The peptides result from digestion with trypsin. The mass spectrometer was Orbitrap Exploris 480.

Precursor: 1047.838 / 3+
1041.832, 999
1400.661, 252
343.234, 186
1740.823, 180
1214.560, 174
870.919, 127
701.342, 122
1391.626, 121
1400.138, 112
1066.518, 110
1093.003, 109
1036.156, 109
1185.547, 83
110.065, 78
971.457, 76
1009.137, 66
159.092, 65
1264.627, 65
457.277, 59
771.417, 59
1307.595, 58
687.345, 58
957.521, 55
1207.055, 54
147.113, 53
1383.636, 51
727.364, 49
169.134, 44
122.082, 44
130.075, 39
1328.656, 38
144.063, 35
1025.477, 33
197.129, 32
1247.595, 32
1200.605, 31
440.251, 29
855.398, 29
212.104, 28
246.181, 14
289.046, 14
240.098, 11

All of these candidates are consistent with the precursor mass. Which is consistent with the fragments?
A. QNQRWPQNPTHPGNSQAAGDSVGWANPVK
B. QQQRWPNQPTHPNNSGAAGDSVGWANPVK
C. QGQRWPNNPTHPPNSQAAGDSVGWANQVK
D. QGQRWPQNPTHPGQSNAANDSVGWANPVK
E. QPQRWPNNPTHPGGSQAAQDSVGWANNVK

B
Ion matches (b and y): 12 for A, 19 for B, 2 for C, 12 for D and 4 for E.

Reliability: 99%
Fragment assignments:
147.113 y1
159.092 immonium W
169.134 int. PV-CO
197.129 int. PV
212.104 int. PN
240.098 b2-NH3
246.181 y2
343.234 y3
440.251 y4-NH3
457.277 y4
701.342 b11²⁺
727.364 b5
771.417 y7
855.398 b14-NH3²⁺
870.919 y18²⁺
957.521 y9
971.457 b17²⁺
1041.832 precursor-H2O³⁺
1066.518 b8
1093.003 b20²⁺
1200.605 y12
1214.560 b23²⁺
1247.595 b10-NH3
1264.627 b10
1307.595 b24²⁺
1328.656 y14
1391.626 b26-NH3²⁺
1400.138 b26²⁺
1740.823 y18